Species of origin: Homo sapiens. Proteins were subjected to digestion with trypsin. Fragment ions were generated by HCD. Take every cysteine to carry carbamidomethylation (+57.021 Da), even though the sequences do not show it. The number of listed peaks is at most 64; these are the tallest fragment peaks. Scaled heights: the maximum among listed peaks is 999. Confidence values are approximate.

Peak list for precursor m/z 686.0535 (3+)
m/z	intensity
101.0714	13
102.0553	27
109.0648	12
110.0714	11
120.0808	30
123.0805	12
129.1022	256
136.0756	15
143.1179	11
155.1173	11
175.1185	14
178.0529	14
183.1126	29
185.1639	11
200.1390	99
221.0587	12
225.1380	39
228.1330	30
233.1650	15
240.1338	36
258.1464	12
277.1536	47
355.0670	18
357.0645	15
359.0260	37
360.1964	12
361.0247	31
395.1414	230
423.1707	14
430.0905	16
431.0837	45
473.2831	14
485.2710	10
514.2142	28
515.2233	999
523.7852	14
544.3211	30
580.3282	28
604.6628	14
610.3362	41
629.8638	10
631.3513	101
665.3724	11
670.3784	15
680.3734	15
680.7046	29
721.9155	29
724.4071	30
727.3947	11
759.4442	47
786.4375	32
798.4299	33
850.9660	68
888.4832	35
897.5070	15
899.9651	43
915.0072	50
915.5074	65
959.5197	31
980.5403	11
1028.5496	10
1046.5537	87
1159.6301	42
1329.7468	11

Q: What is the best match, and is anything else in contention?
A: NLKEEIAVLSAEKSALQGR
ID confidence: 0.99

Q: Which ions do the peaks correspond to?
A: {"101.0714": "Q immonium", "102.0553": "E immonium", "175.1185": "y1", "200.1390": "a2", "228.1330": "b2", "360.1964": "y3", "473.2831": "y4", "485.2710": "b4", "523.7852": "y10++", "544.3211": "y5", "580.3282": "y11++", "610.3362": "y17+++", "629.8638": "y12++", "631.3513": "y6", "665.3724": "y13++", "680.3734": "precursor-NH3+++", "680.7046": "precursor-NH3+++ iso1", "721.9155": "y14++", "727.3947": "b6", "759.4442": "y7", "786.4375": "y15++", "798.4299": "b7", "850.9660": "y16++", "888.4832": "y8", "897.5070": "b8", "915.0072": "y17++", "915.5074": "y17++ iso1", "959.5197": "y9", "1028.5496": "y10-H2O", "1046.5537": "y10", "1159.6301": "y11", "1329.7468": "y13"}